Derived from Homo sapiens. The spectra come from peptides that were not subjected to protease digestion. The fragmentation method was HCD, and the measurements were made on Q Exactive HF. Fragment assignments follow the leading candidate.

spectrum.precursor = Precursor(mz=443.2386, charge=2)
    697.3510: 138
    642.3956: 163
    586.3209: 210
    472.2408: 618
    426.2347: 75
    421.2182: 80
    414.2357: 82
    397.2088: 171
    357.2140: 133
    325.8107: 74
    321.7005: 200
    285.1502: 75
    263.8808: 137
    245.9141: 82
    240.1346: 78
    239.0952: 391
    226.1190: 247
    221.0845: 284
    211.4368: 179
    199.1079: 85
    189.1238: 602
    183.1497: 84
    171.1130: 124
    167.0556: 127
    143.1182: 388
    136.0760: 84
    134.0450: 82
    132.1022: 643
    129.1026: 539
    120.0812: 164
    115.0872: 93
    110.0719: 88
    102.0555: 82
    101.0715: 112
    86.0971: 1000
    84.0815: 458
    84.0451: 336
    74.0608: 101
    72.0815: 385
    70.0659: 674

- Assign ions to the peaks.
  132.1022,y1
189.1238,y2
414.2357,y4
357.2140,b3
472.2408,b4
285.1502,b5++
697.3510,b6
171.1130,y2-H2O
397.2088,y4-NH3
240.1346,b2-H2O
226.1190,internal PQ
70.0659,imm P
72.0815,imm V
84.0451,imm E-H2O
84.0815,imm K-NH3
86.0971,imm L/I
101.0715,imm Q
102.0555,imm E

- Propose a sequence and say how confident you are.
  1. KEVDPQGL [high, 98%]

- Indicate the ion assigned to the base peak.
  m/z 86.0971, ion imm L/I, the immonium ion of leucine or isoleucine.